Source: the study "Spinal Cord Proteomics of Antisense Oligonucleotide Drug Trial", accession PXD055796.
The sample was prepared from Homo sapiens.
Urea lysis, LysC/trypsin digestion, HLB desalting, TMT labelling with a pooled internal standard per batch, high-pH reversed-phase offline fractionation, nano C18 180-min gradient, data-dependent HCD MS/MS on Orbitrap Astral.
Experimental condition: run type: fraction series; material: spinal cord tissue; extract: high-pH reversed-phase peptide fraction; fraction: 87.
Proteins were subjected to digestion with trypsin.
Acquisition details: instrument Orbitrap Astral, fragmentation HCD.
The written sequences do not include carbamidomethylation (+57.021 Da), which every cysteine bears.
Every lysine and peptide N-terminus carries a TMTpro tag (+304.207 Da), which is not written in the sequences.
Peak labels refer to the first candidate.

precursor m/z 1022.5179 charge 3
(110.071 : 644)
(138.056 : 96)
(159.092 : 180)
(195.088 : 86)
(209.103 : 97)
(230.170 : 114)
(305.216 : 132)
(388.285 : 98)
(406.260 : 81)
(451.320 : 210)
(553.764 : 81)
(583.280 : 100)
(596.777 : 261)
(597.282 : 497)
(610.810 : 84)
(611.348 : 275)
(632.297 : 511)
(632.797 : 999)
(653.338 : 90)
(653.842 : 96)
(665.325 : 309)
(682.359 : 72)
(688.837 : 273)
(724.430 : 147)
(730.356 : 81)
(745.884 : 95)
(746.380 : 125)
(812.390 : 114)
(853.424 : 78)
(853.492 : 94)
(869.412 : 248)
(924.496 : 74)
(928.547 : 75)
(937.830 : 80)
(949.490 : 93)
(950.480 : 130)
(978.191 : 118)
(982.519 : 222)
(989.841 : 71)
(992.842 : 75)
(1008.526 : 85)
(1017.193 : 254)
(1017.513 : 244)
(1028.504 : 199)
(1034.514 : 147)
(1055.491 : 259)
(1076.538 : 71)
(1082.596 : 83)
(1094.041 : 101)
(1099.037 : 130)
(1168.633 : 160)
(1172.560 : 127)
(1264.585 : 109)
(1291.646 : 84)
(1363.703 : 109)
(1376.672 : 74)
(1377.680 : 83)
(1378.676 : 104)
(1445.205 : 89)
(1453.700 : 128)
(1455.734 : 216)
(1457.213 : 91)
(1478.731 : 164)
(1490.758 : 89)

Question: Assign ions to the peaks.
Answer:
m/z 110.071: H immonium
m/z 159.092: W immonium
m/z 305.216: tag ion
m/z 451.320: y1
m/z 596.777: b7 2+
m/z 611.348: y2
m/z 632.297: b8 2+
m/z 653.338: y8 2+
m/z 653.842: y8 2+ M+1
m/z 665.325: b3
m/z 688.837: b9 2+
m/z 724.430: y3
m/z 730.356: y10-H2O 2+
m/z 812.390: b4
m/z 869.412: b5
m/z 982.519: y5
m/z 1055.491: b6
m/z 1376.672: b9
m/z 1377.680: b9 M+1
m/z 1378.676: b9 M+2

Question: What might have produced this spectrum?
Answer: CEAFGWHAIIVDGHSVEELCK - 0.99

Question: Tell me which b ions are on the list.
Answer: b3, b4, b5, b6, b7, b8 and b9.

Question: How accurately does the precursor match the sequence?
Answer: Calc. m/z 1022.5205, error -2.5 ppm.

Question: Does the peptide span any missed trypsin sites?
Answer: Zero missed sites.

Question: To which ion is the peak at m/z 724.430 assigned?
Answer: m/z 724.430 is labelled y3, which refers to the last 3 residues (LCK), charge 1+.